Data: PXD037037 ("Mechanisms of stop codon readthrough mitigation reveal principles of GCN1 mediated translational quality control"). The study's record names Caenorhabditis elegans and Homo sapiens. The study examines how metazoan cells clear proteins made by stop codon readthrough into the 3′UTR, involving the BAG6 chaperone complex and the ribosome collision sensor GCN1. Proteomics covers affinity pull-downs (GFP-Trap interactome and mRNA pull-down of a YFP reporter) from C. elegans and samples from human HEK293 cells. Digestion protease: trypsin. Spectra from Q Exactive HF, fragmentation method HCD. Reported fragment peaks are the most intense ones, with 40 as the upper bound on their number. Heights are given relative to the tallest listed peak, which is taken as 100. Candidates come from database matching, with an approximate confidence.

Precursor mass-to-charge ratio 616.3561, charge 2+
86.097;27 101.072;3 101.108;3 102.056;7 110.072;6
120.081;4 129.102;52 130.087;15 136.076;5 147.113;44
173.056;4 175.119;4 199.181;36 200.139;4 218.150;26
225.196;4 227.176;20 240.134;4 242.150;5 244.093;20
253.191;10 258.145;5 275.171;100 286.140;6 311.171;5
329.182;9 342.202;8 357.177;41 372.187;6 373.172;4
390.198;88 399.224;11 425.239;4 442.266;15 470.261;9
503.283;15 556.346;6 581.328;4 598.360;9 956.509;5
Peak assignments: 147.113 is y1 | 556.346 is y5 | 129.102 is y1-H2O | 130.087 is y1-NH3 | 442.266 is y4-NH3 | 470.261 is y9-NH3(2+) | 101.108 is a1 | 102.056 is E immonium | 120.081 is F immonium
Hits:
* KFVETAPVNVK, 60%